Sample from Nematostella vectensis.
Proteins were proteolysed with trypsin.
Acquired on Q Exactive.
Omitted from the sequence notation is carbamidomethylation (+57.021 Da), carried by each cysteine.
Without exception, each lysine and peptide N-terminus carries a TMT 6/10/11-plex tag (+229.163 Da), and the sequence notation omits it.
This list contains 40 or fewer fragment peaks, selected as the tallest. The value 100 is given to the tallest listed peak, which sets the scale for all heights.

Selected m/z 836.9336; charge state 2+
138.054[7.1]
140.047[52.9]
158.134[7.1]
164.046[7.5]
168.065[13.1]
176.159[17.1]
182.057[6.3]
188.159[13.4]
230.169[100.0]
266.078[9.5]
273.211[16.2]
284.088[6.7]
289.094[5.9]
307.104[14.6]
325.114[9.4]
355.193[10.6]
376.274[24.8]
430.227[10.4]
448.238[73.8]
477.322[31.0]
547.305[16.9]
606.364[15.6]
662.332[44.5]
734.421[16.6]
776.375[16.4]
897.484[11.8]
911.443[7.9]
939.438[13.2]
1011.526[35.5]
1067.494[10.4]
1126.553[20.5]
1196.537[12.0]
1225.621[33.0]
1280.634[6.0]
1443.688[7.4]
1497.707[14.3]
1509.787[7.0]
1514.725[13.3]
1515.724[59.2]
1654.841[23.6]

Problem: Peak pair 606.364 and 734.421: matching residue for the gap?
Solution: The observed gap, 128.057, agrees with the residue mass of glutamine (Q), 128.059.

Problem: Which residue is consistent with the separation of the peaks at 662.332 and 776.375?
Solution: The gap is 114.043, which matches asparagine (N), residue mass 114.043.

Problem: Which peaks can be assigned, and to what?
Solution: 376.274 = y1+ +K, 477.322 = y2+ +T, 606.364 = y3+ +E, 734.421 = y4+ +Q, 897.484 = y5+ +Y, 1011.526 = y6+ +N, 1126.553 = y7+ +D, 1225.621 = y8+ +V, 448.238 = b1+ +W(diox), 547.305 = b2+ +V, 662.332 = b3+ +D, 776.375 = b4+ +N, 939.438 = b5+ +Y, 1067.494 = b6+ +Q, 1196.537 = b7+ +E, 911.443 = a5+, 230.169 = cleaved tag

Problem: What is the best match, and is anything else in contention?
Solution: W(diox)VDNYQETK - fairly high, 90%

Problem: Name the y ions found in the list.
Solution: y1, y2, y3, y4, y5, y6, y7 and y8.